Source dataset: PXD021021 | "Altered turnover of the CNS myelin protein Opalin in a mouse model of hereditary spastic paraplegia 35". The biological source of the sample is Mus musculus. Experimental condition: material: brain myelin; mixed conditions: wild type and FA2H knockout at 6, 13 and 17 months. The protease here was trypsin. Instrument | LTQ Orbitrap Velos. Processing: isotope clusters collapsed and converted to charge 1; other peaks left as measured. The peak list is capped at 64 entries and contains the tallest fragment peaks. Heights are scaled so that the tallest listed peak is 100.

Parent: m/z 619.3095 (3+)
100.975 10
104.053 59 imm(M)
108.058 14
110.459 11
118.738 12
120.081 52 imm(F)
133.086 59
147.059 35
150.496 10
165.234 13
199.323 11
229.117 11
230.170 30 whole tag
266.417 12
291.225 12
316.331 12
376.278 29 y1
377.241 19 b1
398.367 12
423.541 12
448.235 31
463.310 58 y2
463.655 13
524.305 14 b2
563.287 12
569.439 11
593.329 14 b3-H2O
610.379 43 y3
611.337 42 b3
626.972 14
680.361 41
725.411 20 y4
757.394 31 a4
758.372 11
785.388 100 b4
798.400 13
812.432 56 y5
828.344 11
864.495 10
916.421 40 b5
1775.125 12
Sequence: [TMT6plex]-FFSC[Propionamide]MQSDFSK[TMT6plex]
Probability correct: 0.99
Modifications: a TMT 6/10/11-plex tag on the N-terminus, propionamide on C4 and a TMT 6/10/11-plex tag on K11; Molecular formula: C78[13C]8H128N16[15N]2O23S2; Share of listed intensity explained: 59%; Backbone bonds with an ion: 10 of 10; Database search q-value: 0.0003; Protein match: NAD-dependent protein deacetylase sirtuin-2 (Sirt2, Q8VDQ8); Protein positions: 243-253; Stretches of unproven order: none